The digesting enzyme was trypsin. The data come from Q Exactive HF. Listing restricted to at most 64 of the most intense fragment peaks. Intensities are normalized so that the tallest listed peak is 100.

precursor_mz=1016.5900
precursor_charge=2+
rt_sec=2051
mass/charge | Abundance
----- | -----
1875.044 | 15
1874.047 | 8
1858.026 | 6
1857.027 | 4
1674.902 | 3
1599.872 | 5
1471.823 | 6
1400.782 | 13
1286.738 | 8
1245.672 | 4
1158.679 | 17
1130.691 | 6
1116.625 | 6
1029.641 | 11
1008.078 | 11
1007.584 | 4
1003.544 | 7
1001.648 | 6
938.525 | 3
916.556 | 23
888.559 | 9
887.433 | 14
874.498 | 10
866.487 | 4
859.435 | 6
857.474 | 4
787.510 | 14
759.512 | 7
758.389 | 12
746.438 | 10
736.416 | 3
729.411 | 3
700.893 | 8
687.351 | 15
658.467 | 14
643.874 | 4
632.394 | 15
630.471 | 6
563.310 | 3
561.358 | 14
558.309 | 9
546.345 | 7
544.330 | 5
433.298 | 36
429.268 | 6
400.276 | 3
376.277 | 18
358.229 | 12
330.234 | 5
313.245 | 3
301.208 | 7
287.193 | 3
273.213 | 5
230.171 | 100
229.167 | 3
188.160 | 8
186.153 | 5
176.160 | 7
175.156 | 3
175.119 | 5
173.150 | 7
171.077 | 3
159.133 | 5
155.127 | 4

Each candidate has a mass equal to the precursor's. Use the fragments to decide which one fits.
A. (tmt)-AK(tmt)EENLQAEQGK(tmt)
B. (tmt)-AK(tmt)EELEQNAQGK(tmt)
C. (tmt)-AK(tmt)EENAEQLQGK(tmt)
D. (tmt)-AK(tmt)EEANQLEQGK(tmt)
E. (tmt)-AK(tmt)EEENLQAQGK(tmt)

Answer: B

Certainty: very strong
Fragment ions: 230.171 (tag ion), 433.298 (y2), 916.556 (b4), 376.277 (y1), 1158.679 (b6), 632.394 (y4), 561.358 (y3), 658.467 (b2), 787.510 (b3), 1400.782 (b8), 1008.078 (p-NH3^2), 1029.641 (b5), 746.438 (y5), 874.498 (y6), 888.559 (a4), 700.893 (b8^2), 1286.738 (b7), 1003.544 (y7), 301.208 (b1), 759.512 (a3), 630.471 (a2), 1001.648 (a5), 1116.625 (y8), 1471.823 (b9), 1130.691 (a6), 273.213 (a1), 544.330 (y3-NH3), 1599.872 (b10), 1245.672 (y9), 1007.584 (p-H2O^2), 857.474 (y6-NH3), 643.874 (b7^2), 866.487 (y11^2), 736.416 (b9^2), 729.411 (y5-NH3)